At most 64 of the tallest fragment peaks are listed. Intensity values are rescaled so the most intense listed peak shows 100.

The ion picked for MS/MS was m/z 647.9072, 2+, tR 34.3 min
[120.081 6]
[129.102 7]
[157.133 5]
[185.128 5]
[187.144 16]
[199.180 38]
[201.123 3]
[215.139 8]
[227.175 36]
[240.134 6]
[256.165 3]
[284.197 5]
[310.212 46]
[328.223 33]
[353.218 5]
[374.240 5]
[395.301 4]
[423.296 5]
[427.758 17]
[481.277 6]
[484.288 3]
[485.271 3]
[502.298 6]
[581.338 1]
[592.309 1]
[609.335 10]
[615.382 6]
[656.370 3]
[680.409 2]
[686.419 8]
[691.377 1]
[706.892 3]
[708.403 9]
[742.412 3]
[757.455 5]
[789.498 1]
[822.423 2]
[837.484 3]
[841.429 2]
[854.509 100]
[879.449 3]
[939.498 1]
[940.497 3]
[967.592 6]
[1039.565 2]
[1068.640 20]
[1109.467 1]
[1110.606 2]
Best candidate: IITIPAALQQVK
Conf.: almost certain, 99%
Modified residues: none | Precursor mass error: -1.7 ppm | Bond coverage: 8 of 11 | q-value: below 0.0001 | Protein's organism: Homo sapiens | Neutral mass: 1293.800 Da | Stretches of unproven order: Q10-K12
Peaks accounted for:
- 854.51: y8
- 310.21: b3-H2O
- 199.18: a2
- 227.18: b2
- 328.22: b3
- 1068.64: y10
- 427.76: y8²⁺
- 187.14: int. IT-CO
- 609.34: int. PAALQQ
- 686.42: y6
- 215.14: int. IT
- 129.10: y1-H2O
- 240.13: int. PAA
- 481.28: int. PAALQ
- 615.38: y5
- 967.59: y9
- 502.30: y4
- 157.13: int. AL-CO
- 423.30: b4-H2O
- 185.13: int. AL
- 757.46: y7
- 353.22: int. IPAA
- 374.24: y3
- 485.27: y4-NH3
- 837.48: y8-NH3
- 256.17: int. AAL
- 484.29: y4-H2O

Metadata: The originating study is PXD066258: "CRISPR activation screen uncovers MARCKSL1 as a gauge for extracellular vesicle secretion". The sample comes from Homo sapiens. Peptides were produced with trypsin as the protease. Fragmentation was done with HCD.